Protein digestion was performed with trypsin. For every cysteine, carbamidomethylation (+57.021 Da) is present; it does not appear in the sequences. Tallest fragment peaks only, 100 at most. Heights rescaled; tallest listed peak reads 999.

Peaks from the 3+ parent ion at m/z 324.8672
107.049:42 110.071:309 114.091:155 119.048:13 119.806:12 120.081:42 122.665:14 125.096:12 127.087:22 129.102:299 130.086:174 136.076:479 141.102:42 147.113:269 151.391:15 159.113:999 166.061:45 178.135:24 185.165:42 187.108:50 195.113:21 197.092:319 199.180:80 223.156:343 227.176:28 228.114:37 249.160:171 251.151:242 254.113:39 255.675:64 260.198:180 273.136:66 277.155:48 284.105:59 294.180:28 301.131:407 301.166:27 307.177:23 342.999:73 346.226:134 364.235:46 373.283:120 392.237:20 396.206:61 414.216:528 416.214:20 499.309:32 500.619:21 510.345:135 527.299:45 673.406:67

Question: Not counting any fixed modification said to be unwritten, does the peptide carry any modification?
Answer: Nope.

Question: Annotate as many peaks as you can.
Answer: y1 +K (147.11), y2 +L (260.20), y3 +I (373.28), y4 +H (510.35), y4++ (255.68), y5 +Y (673.41), b2 +SV (187.11), y1-H2O (129.10), y1-NH3 (130.09), a2 (159.11), internal IL-CO (199.18), internal HI-CO (223.16), internal IL (227.18), internal LY-CO (249.16), internal HI (251.15), internal YH-CO (273.14), internal LY (277.16), internal YH (301.13), internal HIL (364.24), internal LYH (414.22), internal LYHI (527.30), Imm-H (110.07), Imm-Y (136.08)

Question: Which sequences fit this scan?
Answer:
* SVLYHILK (prob. 99%)

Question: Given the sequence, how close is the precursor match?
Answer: Theory gives m/z 324.8674; the error is then -0.6 ppm.

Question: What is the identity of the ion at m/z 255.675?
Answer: m/z 255.675 is y4++: the last 4 residues (HILK), charge 2+.

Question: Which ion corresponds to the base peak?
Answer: The peak at m/z 159.113 comes from a2, that is, the first 2 residues (SV), charge 1+, minus CO.

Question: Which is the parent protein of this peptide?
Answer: Partitioning protein REP1 (REP1, P03871), residues 298 to 305.